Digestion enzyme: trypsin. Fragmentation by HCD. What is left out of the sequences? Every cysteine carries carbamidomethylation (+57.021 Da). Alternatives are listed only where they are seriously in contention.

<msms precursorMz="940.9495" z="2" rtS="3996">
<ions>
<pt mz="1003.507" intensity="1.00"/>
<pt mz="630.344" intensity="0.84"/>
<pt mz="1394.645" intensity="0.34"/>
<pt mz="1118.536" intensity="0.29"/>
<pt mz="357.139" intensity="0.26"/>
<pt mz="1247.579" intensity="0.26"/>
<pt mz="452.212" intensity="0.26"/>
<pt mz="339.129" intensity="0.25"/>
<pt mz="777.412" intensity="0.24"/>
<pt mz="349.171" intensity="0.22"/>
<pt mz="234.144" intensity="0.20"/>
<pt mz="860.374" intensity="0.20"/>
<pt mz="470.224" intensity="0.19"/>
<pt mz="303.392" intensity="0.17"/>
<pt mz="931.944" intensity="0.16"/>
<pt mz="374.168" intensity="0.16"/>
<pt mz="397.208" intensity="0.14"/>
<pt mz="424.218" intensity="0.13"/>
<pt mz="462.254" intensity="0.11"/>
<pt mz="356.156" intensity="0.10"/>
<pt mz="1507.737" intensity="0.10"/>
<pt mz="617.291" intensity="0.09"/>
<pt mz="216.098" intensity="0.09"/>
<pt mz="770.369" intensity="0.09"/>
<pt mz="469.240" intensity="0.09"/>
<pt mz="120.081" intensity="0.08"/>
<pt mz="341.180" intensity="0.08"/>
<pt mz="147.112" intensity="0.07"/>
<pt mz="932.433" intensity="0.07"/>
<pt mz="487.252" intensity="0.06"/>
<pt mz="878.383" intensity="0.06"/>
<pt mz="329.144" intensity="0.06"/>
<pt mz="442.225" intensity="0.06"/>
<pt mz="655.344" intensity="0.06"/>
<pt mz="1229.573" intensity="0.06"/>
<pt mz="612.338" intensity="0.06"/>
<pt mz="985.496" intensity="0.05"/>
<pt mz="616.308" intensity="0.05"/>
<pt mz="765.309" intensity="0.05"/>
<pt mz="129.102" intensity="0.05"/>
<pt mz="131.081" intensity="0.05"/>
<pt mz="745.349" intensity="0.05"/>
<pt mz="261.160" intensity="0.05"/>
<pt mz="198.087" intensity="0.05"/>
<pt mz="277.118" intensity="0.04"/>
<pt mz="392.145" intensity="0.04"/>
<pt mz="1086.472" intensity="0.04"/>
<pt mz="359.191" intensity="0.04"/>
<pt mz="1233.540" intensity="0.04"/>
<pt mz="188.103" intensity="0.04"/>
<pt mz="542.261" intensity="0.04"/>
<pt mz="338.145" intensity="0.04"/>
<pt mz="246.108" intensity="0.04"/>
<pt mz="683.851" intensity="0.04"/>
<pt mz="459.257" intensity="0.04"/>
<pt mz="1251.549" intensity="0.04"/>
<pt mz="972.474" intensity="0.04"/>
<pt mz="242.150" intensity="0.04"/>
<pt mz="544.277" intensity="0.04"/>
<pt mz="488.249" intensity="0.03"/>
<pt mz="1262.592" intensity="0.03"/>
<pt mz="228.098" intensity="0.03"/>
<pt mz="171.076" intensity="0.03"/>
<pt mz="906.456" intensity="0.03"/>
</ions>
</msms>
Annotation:
147.112  y1 +K
234.144  y2 +S
349.171  y3 +D
462.254  y4 +I
630.344  y6 +PA
777.412  y7 +F
906.456  y8 +E
1003.507  y9 +P
1118.536  y10 +D
1247.579  y11 +E
1394.645  y12 +F
1507.737  y13 +L
216.098  b2 +QS
374.168  b4 +GT
487.252  b5 +L
878.383  b8 +FED
1251.549  b11 +PEF
129.102  y1-H2O
612.338  y6-H2O
985.496  y9-H2O
1229.573  y11-H2O
198.087  b2-H2O
356.156  b4-H2O
357.139  b4-NH3
469.240  b5-H2O
470.224  b5-NH3
616.308  b6-H2O
617.291  b6-NH3
745.349  b7-H2O
860.374  b8-H2O
1086.472  b10-H2O
1233.540  b11-H2O
188.103  a2
459.257  a5
931.944  parent-H2O++
932.433  parent-NH3++
228.098  int(SGT-H2O)
246.108  int(SGT)
261.160  int(LF)
277.118  int(FE)
359.191  int(SGTL)
392.145  int(FED)
397.208  int(PAID)
542.261  int(PEFPA)
655.344  int(PEFPAI)
120.081  imm F
Potential peptides:
1. QSGTLFEDPEFPAIDSK [99%]
Chemical formula: C84H125N19O30
Mass error: +0.3 ppm
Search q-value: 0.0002
Order not fixed by the main ion series: Q1-S2, G3-T4, P12-A13